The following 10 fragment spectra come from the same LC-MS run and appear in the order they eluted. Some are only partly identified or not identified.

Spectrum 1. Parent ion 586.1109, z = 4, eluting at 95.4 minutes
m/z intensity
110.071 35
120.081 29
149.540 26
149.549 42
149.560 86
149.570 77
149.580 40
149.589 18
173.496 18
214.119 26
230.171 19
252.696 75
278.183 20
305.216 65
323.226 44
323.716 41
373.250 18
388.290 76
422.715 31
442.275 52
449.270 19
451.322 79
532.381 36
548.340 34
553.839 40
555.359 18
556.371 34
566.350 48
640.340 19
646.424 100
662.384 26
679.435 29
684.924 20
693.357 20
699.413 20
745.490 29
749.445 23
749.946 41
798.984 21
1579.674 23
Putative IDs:
1. K(+304.21)VNVVEQEK(+304.21)IDK(+304.21) (98%)
Modified residues: a TMTpro tag on K1, a TMTpro tag on K9 and a TMTpro tag on K12
Chemical formula: C86[13C]21H184N20[15N]6O30
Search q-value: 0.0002
Order taken from the database: K1-V2, Q7-E8
Peak labels:
451.322 → y1
566.350 → y2
679.435 → y3
556.371 → y4^2
684.924 → y6^2
749.445 → y7^2
798.984 → y8^2
532.381 → b2
646.424 → b3
323.716 → b3^2
745.490 → b4
373.250 → b4^2
548.340 → y2-H2O
305.216 → whole tag
749.946 → y7^2+i

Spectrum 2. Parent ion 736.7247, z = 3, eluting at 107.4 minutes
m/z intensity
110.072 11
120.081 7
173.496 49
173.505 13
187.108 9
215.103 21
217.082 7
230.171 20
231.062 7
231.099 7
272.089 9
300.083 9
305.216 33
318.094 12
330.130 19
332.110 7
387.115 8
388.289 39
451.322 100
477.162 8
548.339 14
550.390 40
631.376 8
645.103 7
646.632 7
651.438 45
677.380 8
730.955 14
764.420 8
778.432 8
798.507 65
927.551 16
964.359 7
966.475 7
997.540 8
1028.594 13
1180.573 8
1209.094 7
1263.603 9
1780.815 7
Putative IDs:
1. VDDSSEDK(+304.21)TEFTVK(+304.21) (99%)
Modified residues: a TMTpro tag on K8 and a TMTpro tag on K14
Chemical formula: C83[13C]14H156N18[15N]4O35
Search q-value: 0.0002
Order taken from the database: V1-D2, S4-D7
Peak labels:
451.322 → y1
550.390 → y2
651.438 → y3
798.507 → y4
927.551 → y5
1028.594 → y6
730.955 → y7^2
997.540 → y12^2
215.103 → b2
330.130 → b3
1180.573 → b8
1263.603 → b9-H2O
187.108 → a2
217.082 → int(SE)
231.062 → int(DD)
231.099 → int(TE)
300.083 → int(DDS-H2O)
318.094 → int(DDS)
332.110 → int(SED)
548.339 → int(DK(+304.21))
677.380 → int(EDK(+304.21))
778.432 → int(EDK(+304.21)T)
120.081 → immonium F
305.216 → whole tag

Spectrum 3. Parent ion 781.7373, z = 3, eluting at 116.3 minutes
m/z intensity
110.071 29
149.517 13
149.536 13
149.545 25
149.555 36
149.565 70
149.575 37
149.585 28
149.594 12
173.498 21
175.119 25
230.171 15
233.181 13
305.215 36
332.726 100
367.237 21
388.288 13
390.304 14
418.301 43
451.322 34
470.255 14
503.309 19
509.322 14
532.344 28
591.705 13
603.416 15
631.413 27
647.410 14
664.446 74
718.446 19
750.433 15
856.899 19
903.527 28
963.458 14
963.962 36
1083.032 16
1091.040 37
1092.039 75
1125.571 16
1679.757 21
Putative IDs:
1. (+304.21)-INVSGQWEGEC(+57.02)N(+0.98)GK(+304.21)R (99%)
Modified residues: a TMTpro tag on the N-terminus, carbamidomethylation on C11, deamidation on N12 and a TMTpro tag on K14
Chemical formula: C87[13C]14H161N25[15N]4O32S
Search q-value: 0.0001
Order taken from the database: G5-Q6, W7-E8, G9-E10, C11-N12, G13-K14
Peak labels:
175.119 → y1
664.446 → y3
332.726 → y3^2
470.255 → y5^2
1125.571 → y7
856.899 → y12^2
963.458 → y14^2
418.301 → b1
532.344 → b2
631.413 → b3
718.446 → b4
903.527 → b6
390.304 → a1
603.416 → a3
305.215 → whole tag

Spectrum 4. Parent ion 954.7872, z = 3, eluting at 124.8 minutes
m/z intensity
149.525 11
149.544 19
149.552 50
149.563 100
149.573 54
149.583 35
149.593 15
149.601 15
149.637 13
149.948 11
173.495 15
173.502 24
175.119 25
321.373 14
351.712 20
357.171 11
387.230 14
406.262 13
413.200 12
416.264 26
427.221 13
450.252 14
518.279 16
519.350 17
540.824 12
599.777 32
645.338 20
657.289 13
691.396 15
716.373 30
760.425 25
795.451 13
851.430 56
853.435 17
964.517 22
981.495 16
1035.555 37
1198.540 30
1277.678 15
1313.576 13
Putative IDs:
1. (+304.21)-TLGDC(+57.02)LALEGSQN(+0.98)GC(+57.02)QHANDAAVR (90%)
Modified residues: a TMTpro tag on the N-terminus, carbamidomethylation on C5, deamidation on N13 and carbamidomethylation on C15
Chemical formula: C109[13C]7H189N35[15N]2O43S2
Order taken from the database: G3-D4, L8-E9, G10-Q12, G14-C15, N19-D20, A21-V23
Peak labels:
175.119 → y1
416.264 → y4
645.338 → y6
716.373 → y7
853.435 → y8
427.221 → y8^2
981.495 → y9
1198.540 → y11
599.777 → y11^2
1313.576 → y12
657.289 → y12^2
406.262 → b1
519.350 → b2
691.396 → b4
851.430 → b5
964.517 → b6
1035.555 → b7
1277.678 → b9

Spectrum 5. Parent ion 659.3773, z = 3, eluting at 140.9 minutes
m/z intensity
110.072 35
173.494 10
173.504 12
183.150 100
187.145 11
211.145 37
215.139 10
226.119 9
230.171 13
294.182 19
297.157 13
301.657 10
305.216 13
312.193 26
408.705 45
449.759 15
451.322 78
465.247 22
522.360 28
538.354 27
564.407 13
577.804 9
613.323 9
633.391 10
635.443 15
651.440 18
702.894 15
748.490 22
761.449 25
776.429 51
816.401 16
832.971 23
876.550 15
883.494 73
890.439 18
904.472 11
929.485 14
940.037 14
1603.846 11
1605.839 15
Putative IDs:
1. (+304.21)-C(+57.02)HVDLPQAVISK(+304.21) at M+1 (90%)
Modified residues: a TMTpro tag on the N-terminus, carbamidomethylation on C1 and a TMTpro tag on K12
Chemical formula: C75[13C]14H149N19[15N]4O24S
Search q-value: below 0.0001
Order taken from the database: V3-D4, P6-Q7
Peak labels:
451.322 → y1
538.354 → y2
651.440 → y3
465.247 → b1
301.657 → b2^2
816.401 → b4
408.705 → b4^2
929.485 → b5
577.804 → b7^2
613.323 → b8^2
297.157 → int(PQA)
110.072 → immonium H
305.216 → whole tag

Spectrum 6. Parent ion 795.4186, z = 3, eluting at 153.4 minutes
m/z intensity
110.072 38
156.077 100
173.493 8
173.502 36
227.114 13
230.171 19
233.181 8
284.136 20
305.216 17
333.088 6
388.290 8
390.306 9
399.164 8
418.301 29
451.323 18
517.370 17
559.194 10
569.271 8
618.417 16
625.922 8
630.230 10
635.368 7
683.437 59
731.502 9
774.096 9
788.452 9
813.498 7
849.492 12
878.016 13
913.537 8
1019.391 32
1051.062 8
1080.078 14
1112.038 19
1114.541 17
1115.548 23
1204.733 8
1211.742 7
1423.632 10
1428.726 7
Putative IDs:
1. (+304.21)-LVTISK(+304.21)DPYEAC(+57.02)DGAH (99%)
Modified residues: a TMTpro tag on the N-terminus, a TMTpro tag on K6 and carbamidomethylation on C12
Chemical formula: C92[13C]14H168N22[15N]4O33S
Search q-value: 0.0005
Order taken from the database: S5-K6, P8-Y9
Peak labels:
156.077 → y1
227.114 → y2
284.136 → y3
399.164 → y4
559.194 → y5
630.230 → y6
1019.391 → y9
418.301 → b1
517.370 → b2
618.417 → b3
731.502 → b4
625.922 → b6^2
683.437 → b7^2
813.498 → b9^2
878.016 → b10^2
913.537 → b11^2
1051.062 → b13^2
390.306 → a1
333.088 → int(C(+57.02)DG)
635.368 → int(SK(+304.21)D)
110.072 → immonium H
305.216 → whole tag

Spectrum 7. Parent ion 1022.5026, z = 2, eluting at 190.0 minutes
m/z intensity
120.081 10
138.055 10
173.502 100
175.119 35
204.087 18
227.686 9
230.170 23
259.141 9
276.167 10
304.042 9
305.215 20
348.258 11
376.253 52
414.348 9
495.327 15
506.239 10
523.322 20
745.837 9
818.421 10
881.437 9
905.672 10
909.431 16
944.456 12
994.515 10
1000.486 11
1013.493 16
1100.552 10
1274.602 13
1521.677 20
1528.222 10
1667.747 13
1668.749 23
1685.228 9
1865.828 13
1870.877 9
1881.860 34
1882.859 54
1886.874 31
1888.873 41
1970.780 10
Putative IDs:
1. (+304.21)-AFSC(+57.02)SSFNSN(+0.98)TFLTR (40%)
2. (+304.21)-AFSC(+57.02)SSFN(+0.98)SNTFLTR (30%)
3. (+304.21)-AFSC(+57.02)SSFNSNTFLTR at M+1 (20%)
A deamidated peptide is hard to tell from a heavier isotope of the unmodified one.
Peak labels (top candidate):
175.119 → y1
276.167 → y2
1100.552 → y9
1274.602 → y11
1521.677 → y13
1668.749 → y14
376.253 → b1
523.322 → b2
944.456 → b6
259.141 → y2-NH3
348.258 → a1
495.327 → a2
1013.493 → p-H2O^2
120.081 → immonium F
305.215 → whole tag

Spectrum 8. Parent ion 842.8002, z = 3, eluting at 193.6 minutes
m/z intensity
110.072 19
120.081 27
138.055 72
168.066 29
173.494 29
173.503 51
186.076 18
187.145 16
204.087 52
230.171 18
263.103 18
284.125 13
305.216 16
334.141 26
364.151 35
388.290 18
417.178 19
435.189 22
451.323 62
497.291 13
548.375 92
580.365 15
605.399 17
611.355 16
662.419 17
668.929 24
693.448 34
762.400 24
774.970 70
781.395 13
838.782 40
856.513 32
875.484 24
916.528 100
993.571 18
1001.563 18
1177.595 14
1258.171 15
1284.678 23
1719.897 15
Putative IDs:
1. ITFDAFPGEPDK(+304.21)ELNPK(+304.21) (90%)
Modified residues: a TMTpro tag on K12 and a TMTpro tag on K17
Chemical formula: C104[13C]14H182N22[15N]4O34
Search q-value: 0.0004
Order taken from the database: I1-F6, P7-E9, P10-D11, K12-L14
Peak labels:
451.323 → y1
548.375 → y2
662.419 → y3
668.929 → y6^2
774.970 → y8^2
916.528 → y11^2
187.145 → a2
284.125 → int(PGE)
334.141 → int(FDA)
364.151 → int(TFD)
435.189 → int(TFDA)
1001.563 → int(PDK(+304.21)ELN)
120.081 → immonium F
305.216 → whole tag

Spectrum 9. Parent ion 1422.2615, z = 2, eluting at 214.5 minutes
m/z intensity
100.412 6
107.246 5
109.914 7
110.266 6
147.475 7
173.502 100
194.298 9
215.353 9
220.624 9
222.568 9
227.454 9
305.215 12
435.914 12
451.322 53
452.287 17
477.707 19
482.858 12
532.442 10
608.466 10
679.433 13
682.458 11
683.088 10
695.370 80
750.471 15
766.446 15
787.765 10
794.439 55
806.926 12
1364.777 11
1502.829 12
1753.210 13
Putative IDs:
1. (+304.21)-FQDVPSAGGESVAGGGTVATALDK(+304.21) at M+1 (90%)
Modified residues: a TMTpro tag on the N-terminus and a TMTpro tag on K24
Chemical formula: C111[13C]14H202N28[15N]4O42
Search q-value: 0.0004
Order taken from the database: Q2-D3, P5-V12, A13-T20, L22-D23
Peak labels:
451.322 → y1
679.433 → y3
750.471 → y4
1364.777 → y12
452.287 → b1
695.370 → b3
794.439 → b4
766.446 → a4
305.215 → whole tag

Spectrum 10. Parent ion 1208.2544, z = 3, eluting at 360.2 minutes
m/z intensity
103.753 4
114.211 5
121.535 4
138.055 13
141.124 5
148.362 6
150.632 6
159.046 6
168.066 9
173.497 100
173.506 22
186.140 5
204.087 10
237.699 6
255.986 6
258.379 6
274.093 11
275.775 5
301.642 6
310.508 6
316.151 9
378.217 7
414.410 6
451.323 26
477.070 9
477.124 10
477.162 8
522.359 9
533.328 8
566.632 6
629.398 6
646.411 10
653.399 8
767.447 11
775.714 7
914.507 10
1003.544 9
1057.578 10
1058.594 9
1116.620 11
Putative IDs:
1. (+304.21)-LDLN(+0.98)GNALGEEGC(+57.02)EQLQEVMDSFNMAK(+304.21) at M+1 (70%)
2. (+304.21)-LDLNGN(+0.98)ALGEEGC(+57.02)EQLQEVMDSFNMAK(+304.21) at M+1 (15%)
Peak labels (top candidate):
451.323 → y1
522.359 → y2
653.399 → y3
767.447 → y4
914.507 → y5
533.328 → b2
646.411 → b3
1003.544 → b7
1116.620 → b8

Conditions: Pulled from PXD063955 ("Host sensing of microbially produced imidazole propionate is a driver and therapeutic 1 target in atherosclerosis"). Sample: Mus musculus. Peptides were produced with trypsin as the protease. The mass spectrometer used was Orbitrap Fusion, with HCD as the fragmentation method.